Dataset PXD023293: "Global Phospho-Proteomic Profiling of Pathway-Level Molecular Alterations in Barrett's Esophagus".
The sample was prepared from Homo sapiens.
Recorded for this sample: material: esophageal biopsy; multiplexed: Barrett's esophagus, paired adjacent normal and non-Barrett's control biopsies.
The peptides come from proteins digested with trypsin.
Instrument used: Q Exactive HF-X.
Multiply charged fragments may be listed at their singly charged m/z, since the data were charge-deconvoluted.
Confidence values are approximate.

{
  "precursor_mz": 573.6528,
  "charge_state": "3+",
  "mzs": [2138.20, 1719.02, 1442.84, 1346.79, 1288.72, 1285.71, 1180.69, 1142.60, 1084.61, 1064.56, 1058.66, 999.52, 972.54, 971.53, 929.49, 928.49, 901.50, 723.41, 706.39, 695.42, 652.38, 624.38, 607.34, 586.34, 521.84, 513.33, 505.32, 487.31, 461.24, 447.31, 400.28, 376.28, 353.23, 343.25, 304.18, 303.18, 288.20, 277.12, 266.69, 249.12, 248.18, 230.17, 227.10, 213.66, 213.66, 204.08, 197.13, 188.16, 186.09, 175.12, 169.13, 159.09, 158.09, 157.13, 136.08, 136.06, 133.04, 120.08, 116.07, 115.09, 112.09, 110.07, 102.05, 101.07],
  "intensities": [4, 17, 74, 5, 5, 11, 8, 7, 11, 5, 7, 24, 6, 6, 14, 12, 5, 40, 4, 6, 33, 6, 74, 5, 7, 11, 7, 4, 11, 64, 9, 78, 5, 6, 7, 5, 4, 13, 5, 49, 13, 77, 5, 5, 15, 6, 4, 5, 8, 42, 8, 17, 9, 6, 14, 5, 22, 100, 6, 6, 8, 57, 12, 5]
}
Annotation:
120.08 F immonium
376.28 y1
230.17 whole tag
607.34 y3
1442.84 y11
447.31 y2
249.12 a2
652.38 PVRGLE internal
999.52 b9
133.04 C(cam) immonium
277.12 b2
102.05 E immonium
928.49 b8
112.09 R-NH3 immonium
169.13 PV-CO internal
304.18 y3++
972.54 a9 isotope
971.53 a9
353.23 PVR internal
227.10 EP internal
197.13 PV internal
Match: FEPVRGLEAIC(+57.02)AK(+229.16)
Estimated confidence: confident, 99%
Share of listed intensity explained: 60%; Backbone bonds with an ion: 6 of 12; Source protein: Delta(24)-sterol reductase (DHCR24, Q15392); Stretches of unproven order: F1-E2, P3-E8